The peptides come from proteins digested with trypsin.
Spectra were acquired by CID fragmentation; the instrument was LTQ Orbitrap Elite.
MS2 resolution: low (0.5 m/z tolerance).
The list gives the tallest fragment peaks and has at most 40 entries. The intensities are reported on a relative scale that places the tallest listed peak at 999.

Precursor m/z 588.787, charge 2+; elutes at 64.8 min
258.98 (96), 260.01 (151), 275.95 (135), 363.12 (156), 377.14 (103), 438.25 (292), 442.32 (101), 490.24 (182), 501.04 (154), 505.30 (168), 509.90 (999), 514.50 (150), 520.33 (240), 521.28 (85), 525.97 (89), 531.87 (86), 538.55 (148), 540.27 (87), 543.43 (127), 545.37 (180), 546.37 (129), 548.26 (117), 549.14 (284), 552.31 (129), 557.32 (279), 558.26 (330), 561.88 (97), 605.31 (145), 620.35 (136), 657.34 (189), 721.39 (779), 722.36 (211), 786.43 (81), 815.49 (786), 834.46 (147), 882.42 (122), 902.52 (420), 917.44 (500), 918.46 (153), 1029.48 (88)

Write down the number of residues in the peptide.
Residue count: 12.

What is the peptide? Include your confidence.
TGPSITDAAMGR (0.99)

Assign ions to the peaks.
363.12 y3, 438.25 b5-H2O, 505.30 y5, 509.90 y10^2, 538.55 y11^2, 557.32 b6, 620.35 y6, 721.39 y7, 722.36 y7+i, 786.43 a9, 834.46 y8, 917.44 a10